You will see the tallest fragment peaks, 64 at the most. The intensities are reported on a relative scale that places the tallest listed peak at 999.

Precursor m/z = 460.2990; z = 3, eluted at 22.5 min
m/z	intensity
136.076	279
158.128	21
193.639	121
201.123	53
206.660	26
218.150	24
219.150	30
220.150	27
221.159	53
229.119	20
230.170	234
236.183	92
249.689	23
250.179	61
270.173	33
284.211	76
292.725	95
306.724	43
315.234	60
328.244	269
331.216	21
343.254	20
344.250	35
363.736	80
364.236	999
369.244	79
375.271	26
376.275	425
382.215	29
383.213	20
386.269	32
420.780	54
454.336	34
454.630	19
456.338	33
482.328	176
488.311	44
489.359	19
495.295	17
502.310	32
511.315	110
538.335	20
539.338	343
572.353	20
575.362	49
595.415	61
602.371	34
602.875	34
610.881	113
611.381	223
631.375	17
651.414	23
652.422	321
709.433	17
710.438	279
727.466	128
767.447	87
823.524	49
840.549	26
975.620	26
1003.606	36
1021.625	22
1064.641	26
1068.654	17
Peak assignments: 136.076 -> imm(Y); 193.639 -> b1^2; 201.123 -> ID-28 internal; 229.119 -> ID internal; 230.170 -> cleaved tag; 250.179 -> b2^2; 270.173 -> y2^2; 306.724 -> b3^2; 364.236 -> b4^2; 376.275 -> y1; 386.269 -> b1; 420.780 -> b5^2; 482.328 -> b2-17; 488.311 -> y6-18^2; 502.310 -> b6^2; 539.338 -> y2; 595.415 -> b3-17; 652.422 -> y3; 710.438 -> b4-17; 727.466 -> b4; 767.447 -> y4; 823.524 -> b5-17; 840.549 -> b5; 975.620 -> a6; 1003.606 -> b6
Call: [TMT6plex]-RLIDLYK[TMT6plex] [99%]
Modifications: a TMT 6/10/11-plex tag on the N-terminus and a TMT 6/10/11-plex tag on K7; Chemical formula: C59[13C]8H113N13[15N]2O15; Calculated monoisotopic mass: 1377.8750 Da; Error: +0.1 ppm; Cleavages seen: 6 of 6; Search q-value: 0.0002

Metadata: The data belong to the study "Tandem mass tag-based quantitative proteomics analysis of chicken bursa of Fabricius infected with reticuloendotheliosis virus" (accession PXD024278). The sample was prepared from Gallus gallus. Conditions of this sample: strain: specific-pathogen-free chicken; material: bursa of Fabricius; fraction: 5. Enzyme: trypsin. Note that the data were acquired on Q Exactive Plus with HCD fragmentation.